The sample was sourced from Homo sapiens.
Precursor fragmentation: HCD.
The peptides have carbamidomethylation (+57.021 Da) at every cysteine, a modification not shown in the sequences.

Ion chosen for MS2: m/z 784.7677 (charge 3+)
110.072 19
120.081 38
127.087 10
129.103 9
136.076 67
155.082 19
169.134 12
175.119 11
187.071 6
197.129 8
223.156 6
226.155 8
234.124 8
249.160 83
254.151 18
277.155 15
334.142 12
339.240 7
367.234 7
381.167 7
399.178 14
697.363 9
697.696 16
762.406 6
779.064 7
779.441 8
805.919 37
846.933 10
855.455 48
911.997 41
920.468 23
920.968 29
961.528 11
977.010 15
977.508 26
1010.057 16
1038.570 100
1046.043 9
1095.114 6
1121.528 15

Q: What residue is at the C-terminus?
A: R, arginine.

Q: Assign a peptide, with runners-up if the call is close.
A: YIGPVLVSVNPYRDLQIYSR (99%)

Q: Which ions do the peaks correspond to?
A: y18++ 1038.57, a2+ 249.16, imm Y 136.08, y14++ 855.46, y15++ 912.00, y13++ 805.92, int. GP 155.08, int. GPV 254.15, y17++ 1010.06, b2+ 277.16, int. PV-CO 169.13, y1+ 175.12, y16++ 961.53, y14-NH3++ 846.93, int. GP-CO 127.09, y6+ 779.44, int. PV 197.13, int. IGPV 367.23, y12++ 762.41, y19++ 1095.11